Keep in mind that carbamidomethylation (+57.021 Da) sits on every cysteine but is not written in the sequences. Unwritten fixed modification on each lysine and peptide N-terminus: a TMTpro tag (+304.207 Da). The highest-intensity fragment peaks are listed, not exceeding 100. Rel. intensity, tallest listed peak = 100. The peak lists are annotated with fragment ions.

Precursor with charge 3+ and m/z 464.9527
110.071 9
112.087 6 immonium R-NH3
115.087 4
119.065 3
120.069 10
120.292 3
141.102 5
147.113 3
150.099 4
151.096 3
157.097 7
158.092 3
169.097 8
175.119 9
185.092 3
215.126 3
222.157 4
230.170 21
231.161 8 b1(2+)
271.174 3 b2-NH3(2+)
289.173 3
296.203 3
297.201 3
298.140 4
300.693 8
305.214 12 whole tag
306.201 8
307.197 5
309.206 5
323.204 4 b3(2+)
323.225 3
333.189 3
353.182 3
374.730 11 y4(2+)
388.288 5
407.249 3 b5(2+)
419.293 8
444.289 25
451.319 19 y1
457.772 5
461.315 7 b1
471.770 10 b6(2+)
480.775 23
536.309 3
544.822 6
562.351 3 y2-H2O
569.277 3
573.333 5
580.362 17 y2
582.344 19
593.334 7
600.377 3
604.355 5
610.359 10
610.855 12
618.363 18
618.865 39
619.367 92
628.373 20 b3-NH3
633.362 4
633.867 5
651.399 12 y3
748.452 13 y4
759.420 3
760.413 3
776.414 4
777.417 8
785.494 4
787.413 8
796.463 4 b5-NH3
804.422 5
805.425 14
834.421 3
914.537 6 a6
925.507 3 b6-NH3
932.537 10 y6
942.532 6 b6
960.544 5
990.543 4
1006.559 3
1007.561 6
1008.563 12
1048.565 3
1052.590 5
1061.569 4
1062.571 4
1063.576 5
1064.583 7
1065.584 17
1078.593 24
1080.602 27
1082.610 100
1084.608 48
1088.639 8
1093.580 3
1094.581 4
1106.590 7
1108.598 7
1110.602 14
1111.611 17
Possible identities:
1. RPSPAEK	0.99
PTMs: only the fixed ones
Mass error: -1.4 ppm
Cleavages seen: 5 of 6
Protein's organism: Homo sapiens
Measured neutral mass: 1391.836 Da
Order taken from the database: P2-S3

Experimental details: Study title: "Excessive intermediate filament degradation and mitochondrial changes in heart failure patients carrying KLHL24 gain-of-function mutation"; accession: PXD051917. The sample derives from Homo sapiens. Proteolysis was carried out with trypsin. MS/MS on Orbitrap Exploris 480, fragmentation by HCD.